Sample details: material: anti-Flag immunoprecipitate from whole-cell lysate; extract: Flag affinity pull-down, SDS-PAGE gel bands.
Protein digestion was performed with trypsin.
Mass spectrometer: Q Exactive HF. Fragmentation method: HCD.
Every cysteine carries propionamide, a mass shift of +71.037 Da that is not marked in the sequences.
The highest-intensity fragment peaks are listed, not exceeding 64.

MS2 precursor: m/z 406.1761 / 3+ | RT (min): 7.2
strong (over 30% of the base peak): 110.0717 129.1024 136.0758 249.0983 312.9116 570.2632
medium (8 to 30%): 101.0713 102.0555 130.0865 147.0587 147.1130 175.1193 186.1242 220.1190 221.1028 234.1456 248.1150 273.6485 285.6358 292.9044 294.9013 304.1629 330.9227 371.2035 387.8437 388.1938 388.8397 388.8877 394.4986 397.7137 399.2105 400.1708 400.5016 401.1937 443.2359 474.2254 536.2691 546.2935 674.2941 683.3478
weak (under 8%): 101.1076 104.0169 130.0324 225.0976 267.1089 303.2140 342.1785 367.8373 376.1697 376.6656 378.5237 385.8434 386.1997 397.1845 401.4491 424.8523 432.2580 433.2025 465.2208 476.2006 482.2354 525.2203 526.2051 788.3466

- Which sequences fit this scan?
  QHYNCEHSK
Match confidence: very high
Next best: none close

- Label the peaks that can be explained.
  a1 (101.0713), imm K (101.1076), imm E (102.0555), imm H (110.0717), y1-H2O (129.1024), y1-NH3 (130.0865), imm Y (136.0758), y1 (147.1130), y2 (234.1456), b2-H2O (248.1150), b2-NH3 (249.0983), y3 (371.2035), precursor-H2O(3+) (400.1708), precursor-NH3(3+) (400.5016), a3 (401.1937), y7(2+) (476.2006), y4-H2O (482.2354), b4-H2O (525.2203), b4-NH3 (526.2051), y5 (674.2941), y6 (788.3466)

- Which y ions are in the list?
  y1, y2, y3, y5, y6 and y7.

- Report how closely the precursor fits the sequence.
  The m/z should be 406.1770 in theory, so the error is -2.2 ppm.